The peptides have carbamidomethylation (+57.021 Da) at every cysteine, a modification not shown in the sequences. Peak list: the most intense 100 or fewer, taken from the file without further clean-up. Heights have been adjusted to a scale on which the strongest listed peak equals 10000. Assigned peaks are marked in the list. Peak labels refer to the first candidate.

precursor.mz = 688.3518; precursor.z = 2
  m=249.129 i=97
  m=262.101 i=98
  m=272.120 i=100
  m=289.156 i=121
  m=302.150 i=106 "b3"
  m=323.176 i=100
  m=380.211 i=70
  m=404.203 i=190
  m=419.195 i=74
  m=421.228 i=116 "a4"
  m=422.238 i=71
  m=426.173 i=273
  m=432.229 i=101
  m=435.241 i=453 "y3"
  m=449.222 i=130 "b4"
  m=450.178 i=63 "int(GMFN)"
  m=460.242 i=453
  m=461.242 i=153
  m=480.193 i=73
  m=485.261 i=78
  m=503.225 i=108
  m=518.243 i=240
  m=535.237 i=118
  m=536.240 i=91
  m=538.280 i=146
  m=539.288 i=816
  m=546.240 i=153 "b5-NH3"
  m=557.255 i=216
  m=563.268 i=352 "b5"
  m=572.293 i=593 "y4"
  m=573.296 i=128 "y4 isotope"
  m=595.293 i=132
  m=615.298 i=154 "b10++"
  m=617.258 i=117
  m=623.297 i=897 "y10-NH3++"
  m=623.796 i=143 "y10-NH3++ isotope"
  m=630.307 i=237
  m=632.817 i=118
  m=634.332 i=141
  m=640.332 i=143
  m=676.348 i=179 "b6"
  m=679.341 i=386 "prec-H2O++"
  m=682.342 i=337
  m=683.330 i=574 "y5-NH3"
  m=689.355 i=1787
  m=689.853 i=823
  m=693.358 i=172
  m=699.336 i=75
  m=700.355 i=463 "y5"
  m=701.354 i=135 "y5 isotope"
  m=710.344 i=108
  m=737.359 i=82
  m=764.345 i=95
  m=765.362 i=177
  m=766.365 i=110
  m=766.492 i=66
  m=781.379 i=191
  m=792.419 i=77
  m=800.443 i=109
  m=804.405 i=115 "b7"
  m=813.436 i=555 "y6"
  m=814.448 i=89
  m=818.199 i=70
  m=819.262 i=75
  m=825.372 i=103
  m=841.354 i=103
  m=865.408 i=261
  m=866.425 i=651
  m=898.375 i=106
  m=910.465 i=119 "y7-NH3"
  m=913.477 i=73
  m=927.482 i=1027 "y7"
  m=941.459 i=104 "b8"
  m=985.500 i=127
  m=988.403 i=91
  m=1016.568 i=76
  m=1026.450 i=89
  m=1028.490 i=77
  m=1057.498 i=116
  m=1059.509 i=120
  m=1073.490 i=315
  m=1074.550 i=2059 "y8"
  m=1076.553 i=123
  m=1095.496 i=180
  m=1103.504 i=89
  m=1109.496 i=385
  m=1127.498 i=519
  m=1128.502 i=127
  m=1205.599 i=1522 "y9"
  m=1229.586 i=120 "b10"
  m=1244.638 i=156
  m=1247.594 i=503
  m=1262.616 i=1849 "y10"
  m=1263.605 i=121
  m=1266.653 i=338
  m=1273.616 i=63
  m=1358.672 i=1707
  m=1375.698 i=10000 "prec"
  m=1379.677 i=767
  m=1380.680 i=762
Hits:
#1 LGMFNIQHCKK, probability 99%
Modified residues: only the fixed ones
Chemical formula: C60H98N18O15S2
Calculated mass: 1374.6900 Da
Matched intensity: 57%
Cleavages seen: 9 of 10
From protein: Alpha-1-antitrypsin (SERPINA1, P01009)
Protein's organism: Homo sapiens
Neutral mass: 1374.689 Da
Further peaks fit a co-eluting peptide: TFTCTAAYPESK (2+, m/z 688.31): 460.242 (y4), 866.425 (y8), 1026.450 (y9), 1127.498 (y10)

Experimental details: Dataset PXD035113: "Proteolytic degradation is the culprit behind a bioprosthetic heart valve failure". Taxonomy: Homo sapiens. Digestion: trypsin. Spectra were acquired on maXis.